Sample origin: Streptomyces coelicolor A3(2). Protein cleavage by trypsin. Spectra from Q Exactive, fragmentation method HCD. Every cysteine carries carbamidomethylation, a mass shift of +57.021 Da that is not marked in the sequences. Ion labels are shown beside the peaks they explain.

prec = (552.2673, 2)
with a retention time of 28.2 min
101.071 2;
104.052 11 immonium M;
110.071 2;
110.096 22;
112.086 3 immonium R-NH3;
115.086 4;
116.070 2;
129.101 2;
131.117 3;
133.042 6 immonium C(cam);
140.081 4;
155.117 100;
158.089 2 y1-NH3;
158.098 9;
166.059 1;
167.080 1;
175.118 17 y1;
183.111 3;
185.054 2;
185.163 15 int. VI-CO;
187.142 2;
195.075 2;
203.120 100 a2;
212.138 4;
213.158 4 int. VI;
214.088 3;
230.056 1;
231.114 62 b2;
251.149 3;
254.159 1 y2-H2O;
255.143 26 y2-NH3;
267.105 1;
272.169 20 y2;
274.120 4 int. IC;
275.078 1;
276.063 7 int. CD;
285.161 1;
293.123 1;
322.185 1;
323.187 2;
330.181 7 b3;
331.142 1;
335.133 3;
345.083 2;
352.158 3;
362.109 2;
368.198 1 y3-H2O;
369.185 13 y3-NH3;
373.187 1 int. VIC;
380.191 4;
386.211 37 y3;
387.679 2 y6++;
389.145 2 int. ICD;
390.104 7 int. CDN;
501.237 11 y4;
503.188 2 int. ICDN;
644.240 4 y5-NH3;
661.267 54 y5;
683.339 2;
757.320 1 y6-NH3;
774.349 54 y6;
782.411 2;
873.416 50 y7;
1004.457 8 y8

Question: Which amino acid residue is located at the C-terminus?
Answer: Arginine, symbol R.

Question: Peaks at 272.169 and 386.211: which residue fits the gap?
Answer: Gap: 114.042 | Match: asparagine (N) | Residue mass: 114.043

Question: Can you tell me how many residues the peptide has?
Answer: A total of 9 residues.

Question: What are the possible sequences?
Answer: VMVICDNPR
Reliability: high

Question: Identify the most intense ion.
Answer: The peak at m/z 203.120 comes from a2, that is, the first 2 residues (VM), charge 1+, minus CO.

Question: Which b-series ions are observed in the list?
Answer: b2 and b3.

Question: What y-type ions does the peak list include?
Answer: y1, y2, y3, y4, y5, y6, y7 and y8.

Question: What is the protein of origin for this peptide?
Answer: Large ribosomal subunit protein bL36A (rpmJ1, P66301), residues 23 to 31.